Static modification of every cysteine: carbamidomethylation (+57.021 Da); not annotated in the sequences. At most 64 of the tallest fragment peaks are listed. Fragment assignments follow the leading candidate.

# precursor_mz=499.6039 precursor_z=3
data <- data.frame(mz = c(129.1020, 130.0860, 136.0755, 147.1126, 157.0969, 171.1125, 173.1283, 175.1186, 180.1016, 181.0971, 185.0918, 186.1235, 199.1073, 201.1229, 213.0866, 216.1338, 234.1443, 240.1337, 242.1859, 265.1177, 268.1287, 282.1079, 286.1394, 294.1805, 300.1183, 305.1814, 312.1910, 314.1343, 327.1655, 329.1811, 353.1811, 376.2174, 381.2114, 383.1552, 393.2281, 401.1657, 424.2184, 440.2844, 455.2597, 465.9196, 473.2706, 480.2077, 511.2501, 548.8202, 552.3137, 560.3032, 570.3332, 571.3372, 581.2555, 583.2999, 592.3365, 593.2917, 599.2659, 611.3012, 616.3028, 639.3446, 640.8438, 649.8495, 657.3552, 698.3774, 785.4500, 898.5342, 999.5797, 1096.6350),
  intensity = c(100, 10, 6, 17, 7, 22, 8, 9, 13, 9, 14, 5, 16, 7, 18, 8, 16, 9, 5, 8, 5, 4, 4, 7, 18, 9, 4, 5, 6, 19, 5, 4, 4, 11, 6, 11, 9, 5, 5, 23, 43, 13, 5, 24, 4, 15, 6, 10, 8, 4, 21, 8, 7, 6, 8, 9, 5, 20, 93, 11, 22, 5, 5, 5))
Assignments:
- 147.1126: y1 +K
- 234.1443: y2 +S
- 305.1814: y3 +A
- 376.2174: y4 +A
- 473.2706: y5 +P
- 560.3032: y6 +S
- 657.3552: y7 +P
- 329.1811: y7++
- 785.4500: y8 +K
- 393.2281: y8++
- 898.5342: y9 +I
- 999.5797: y10 +T
- 1096.6350: y11 +P
- 548.8202: y11++
- 592.3365: y12++ +S
- 649.8495: y13++ +D
- 698.3774: y14++ +P
- 465.9196: y14+++
- 199.1073: b2 +TP
- 314.1343: b3 +D
- 401.1657: b4 +S
- 599.2659: b6 +PT
- 129.1020: y1-H2O
- 130.0860: y1-NH3
- 216.1338: y2-H2O
- 180.1016: y4-NH3++
- 455.2597: y5-H2O
- 639.3446: y7-H2O
- 640.8438: y13-H2O++
- 181.0971: b2-H2O
- 383.1552: b4-H2O
- 480.2077: b5-H2O
- 581.2555: b6-H2O
- 171.1125: a2
- 286.1394: a3
- 157.0969: internal-SP-CO
- 185.0918: internal-SP
- 213.0866: internal-PD
- 240.1337: internal-PAA
- 242.1859: internal-IK
- 282.1079: internal-PDS-H2O
- 294.1805: internal-PTI-H2O
- 300.1183: internal-PDS
- 312.1910: internal-PTI
- 327.1655: internal-SPAA
- 353.1811: internal-PSPA
- 424.2184: internal-PSPAA
- 440.2844: internal-PTIK
- 511.2501: internal-PSPAAS
- 611.3012: internal-PDSPTI
Top candidate: TPDSPTIKPSPAASK (firm)
PTMs: none | Formula: C65H109N17O23 | Calculated mass: 1495.7882 Da | Mass error: +1.1 ppm | Backbone bonds with an ion: 14 of 14 | Protein: Thioredoxin-dependent peroxide reductase, mitochondrial (PRDX3, P30048) | Location: 234-248 | Precursor neutral mass: 1495.790 Da | Order taken from the database: none

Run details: Organism(s): Homo sapiens. Fragmentation | HCD.